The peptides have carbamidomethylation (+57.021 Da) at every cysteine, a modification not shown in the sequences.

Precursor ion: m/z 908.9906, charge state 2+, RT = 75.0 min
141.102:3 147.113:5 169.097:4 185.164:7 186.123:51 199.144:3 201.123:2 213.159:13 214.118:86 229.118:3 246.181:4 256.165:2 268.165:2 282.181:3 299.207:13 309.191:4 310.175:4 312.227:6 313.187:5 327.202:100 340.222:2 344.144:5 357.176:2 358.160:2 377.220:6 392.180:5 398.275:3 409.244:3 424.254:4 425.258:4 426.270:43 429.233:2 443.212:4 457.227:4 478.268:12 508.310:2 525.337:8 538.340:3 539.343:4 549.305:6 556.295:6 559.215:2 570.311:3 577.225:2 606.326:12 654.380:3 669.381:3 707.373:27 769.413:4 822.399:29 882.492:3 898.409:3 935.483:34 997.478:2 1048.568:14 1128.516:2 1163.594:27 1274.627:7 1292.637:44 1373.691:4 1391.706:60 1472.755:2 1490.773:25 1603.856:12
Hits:
1) NVLVVEDIIDTGATMVK (confidence 99%)
Calculated mass: 1815.9652 Da; Share of listed intensity explained: 91%; Source protein: Hypoxanthine phosphoribosyltransferase (LOC116301733, A0A6P8IJT1); Protein positions: 129-145
Annotation: [(147.113, "y1"), (185.164, "internal VL-CO"), (186.123, "a2"), (199.144, "internal VV"), (201.123, "internal VE-CO"), (213.159, "internal VL"), (214.118, "b2"), (229.118, "internal VE"), (246.181, "y2"), (299.207, "a3"), (309.191, "b3-H2O"), (310.175, "b3-NH3"), (312.227, "internal VLV"), (327.202, "b3"), (344.144, "internal VED"), (358.160, "internal EDI"), (377.220, "y3"), (398.275, "a4"), (409.244, "b4-NH3"), (426.270, "b4"), (443.212, "internal VVED"), (457.227, "internal VEDI"), (478.268, "y4"), (508.310, "b5-NH3"), (525.337, "b5"), (549.305, "y5"), (606.326, "y6"), (654.380, "b6"), (707.373, "y7"), (769.413, "b7"), (822.399, "y8"), (882.492, "b8"), (935.483, "y9"), (1048.568, "y10"), (1163.594, "y11"), (1274.627, "y12-H2O"), (1292.637, "y12"), (1373.691, "y13-H2O"), (1391.706, "y13"), (1472.755, "y14-H2O"), (1490.773, "y14"), (1603.856, "y15")]

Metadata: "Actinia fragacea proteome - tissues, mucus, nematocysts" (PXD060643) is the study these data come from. Source organism: Actinia fragacea. The sample: extract: SDT buffer protein extract, trypsin digest. Digested with trypsin. The experiment used Q Exactive HF as its mass spectrometer.